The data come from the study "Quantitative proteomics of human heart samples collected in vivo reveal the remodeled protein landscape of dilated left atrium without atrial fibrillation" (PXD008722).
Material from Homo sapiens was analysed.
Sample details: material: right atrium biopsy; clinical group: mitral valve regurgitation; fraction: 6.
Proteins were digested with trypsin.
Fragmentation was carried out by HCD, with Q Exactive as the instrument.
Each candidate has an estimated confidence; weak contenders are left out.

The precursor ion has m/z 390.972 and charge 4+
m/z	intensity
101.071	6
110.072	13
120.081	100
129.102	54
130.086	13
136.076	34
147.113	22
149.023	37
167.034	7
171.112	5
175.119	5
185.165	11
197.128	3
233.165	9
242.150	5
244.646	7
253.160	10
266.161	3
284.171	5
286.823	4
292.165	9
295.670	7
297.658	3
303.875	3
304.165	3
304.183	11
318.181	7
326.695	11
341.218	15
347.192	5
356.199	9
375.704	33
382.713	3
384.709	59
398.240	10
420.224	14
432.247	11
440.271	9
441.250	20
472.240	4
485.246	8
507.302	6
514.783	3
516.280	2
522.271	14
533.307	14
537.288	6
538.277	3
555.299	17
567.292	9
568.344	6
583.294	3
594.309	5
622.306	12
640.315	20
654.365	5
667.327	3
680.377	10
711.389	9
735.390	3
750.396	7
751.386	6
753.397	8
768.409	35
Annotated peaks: 147.11 = y1+ +K, 284.17 = y2+ +H, 440.27 = y3+ +R, 555.30 = y4+ +D, 654.37 = y5+ +V, 711.39 = y6+ +G, 356.20 = y6++, 768.41 = y7+ +G, 384.71 = y7++, 441.25 = y8++ +L, 514.78 = y9++ +F, 318.18 = y11++++ +QL, 292.17 = b2+ +YK, 420.22 = b3+ +Q, 533.31 = b4+ +L, 680.38 = b5+ +F, 129.10 = y1-H2O+, 130.09 = y1-NH3+, 266.16 = y2-H2O+, 537.29 = y4-H2O+, 538.28 = y4-NH3+, 347.19 = y6-H2O++, 750.40 = y7-H2O+, 751.39 = y7-NH3+, 375.70 = y7-H2O++, 432.25 = y8-H2O++, 516.28 = b4-NH3+, 171.11 = LG internal, 242.15 = QL internal, 101.07 = imm Q, 110.07 = imm H, 120.08 = imm F, 136.08 = imm Y
Potential peptides:
* YKQLFLGGVDRHK 99%
Mods: none
Formula: C72H113N21O18
Matched intensity: 68%
Backbone bonds with an ion: 11 of 12
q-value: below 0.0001
Protein: ADP/ATP translocase 1 (SLC25A4, P12235)
Position in protein: 95-107
Neutral mass: 1559.859 Da